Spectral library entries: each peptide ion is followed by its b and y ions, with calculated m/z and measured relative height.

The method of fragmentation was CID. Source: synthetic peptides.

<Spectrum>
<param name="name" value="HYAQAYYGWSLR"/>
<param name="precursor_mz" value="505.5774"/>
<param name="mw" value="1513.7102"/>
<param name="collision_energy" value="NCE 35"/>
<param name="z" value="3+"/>
<masses>449.198 618.336 477.709 734.326 571.262 391.203 781.399 367.666 561.314 375.235 472.735 572.283 570.749 614.265 309.672 897.389 288.203 286.135 281.161 301.130 670.807 954.410 175.119 500.225 944.462</masses>
<heights>1.000 0.980 0.730 0.650 0.600 0.540 0.510 0.440 0.410 0.260 0.180 0.160 0.150 0.150 0.100 0.100 0.080 0.060 0.050 0.050 0.050 0.050 0.030 0.030 0.020</heights>
<assignment>"b7++" "y5" "b8++" "b6" "b5" "y6++" "y6" "b6++" "y4" "y3" "y7++" "y9++" "b9++" "b10++" "y5++" "b7" "y2" "b5++" "y4++" "b2" "b11++" "b8" "y1" "b4" "y7"</assignment>
</Spectrum>

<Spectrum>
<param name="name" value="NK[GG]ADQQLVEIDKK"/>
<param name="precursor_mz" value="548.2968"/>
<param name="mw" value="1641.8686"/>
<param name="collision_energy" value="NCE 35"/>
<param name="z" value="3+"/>
<masses>643.851 731.430 357.188 275.208 632.361 764.920 336.159 608.333 456.730 503.319 799.369 506.265 684.841 844.514 912.453 400.188 428.225 570.786 272.130 366.219 627.328 671.311 390.235 422.761 486.790 748.889 1011.522 316.684 543.252 1140.564</masses>
<heights>1.000 0.280 0.260 0.240 0.220 0.220 0.200 0.190 0.180 0.120 0.120 0.090 0.090 0.080 0.080 0.070 0.070 0.070 0.060 0.060 0.060 0.060 0.050 0.050 0.050 0.050 0.050 0.020 0.010 0.010</heights>
<assignment>"y11++" "y6" "b2" "y2" "y5" "y12++" "b5++" "y10++" "b7++" "y4" "b6" "b8++" "b11++" "y7" "b7" "b6++" "b3" "b9++" "b4++" "y6++" "b10++" "b5" "y3" "y7++" "y8++" "b12++" "b8" "y5++" "b4" "b9"</assignment>
</Spectrum>

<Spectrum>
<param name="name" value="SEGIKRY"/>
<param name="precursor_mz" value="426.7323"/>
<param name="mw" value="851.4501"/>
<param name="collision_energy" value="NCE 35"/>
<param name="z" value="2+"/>
<masses>318.695 636.383 466.277 217.082 274.103 338.182 383.216 336.195 579.361 387.187 182.081 290.184 671.383</masses>
<heights>1.000 0.670 0.390 0.210 0.160 0.130 0.110 0.090 0.080 0.050 0.040 0.010 0.010</heights>
<assignment>"y5++" "y5" "y3" "b2" "b3" "y2" "y6++" "b6++" "y4" "b4" "y1" "y4++" "b6"</assignment>
</Spectrum>